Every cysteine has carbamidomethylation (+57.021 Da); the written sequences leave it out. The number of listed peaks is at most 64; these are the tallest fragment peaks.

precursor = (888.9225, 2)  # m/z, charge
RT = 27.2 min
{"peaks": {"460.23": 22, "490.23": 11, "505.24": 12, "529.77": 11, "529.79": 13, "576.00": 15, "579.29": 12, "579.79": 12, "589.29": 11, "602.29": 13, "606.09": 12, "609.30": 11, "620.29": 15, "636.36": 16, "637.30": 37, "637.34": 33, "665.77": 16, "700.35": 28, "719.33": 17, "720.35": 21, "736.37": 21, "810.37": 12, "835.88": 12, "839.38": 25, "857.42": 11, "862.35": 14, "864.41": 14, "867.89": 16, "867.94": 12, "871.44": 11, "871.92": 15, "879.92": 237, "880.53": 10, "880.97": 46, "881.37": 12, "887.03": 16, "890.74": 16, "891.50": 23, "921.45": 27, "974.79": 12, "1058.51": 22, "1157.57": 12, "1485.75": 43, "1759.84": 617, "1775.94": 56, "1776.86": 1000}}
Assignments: 879.92 is parent-H2O++, 637.30 is y5, 921.45 is y8, 839.38 is b8-NH3, 1058.51 is y9, 736.37 is y6, 719.33 is b7, 864.41 is y7, 579.79 is y10++ isotope, 505.24 is b5, 579.29 is y10++, 1157.57 is y10
Candidates, best first: {"QYGGVDVHGQVPSYDR": "85%", "anything else": "15%"}
Molecular formula: C77H113N23O26; Calculated mass: 1775.8227 Da; Precursor error: +4.4 ppm; Share of listed intensity explained: 17%; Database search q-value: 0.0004; From protein: YTH domain-containing protein ECT2 (ECT2, Q9LJE5); Taxon: Arabidopsis thaliana; Neutral mass: 1775.830 Da; Cleavage: one end was not made by the enzyme; Residues whose order the peaks leave open: Q1-V5, P12-R16

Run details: The material is from Arabidopsis thaliana. Sample conditions: material: seedlings; time: 10 days; extract: anti-GFP immunoprecipitation. Protein cleavage by trypsin. Mass spectrometer: timsTOF Pro. Fragmentation method: CID.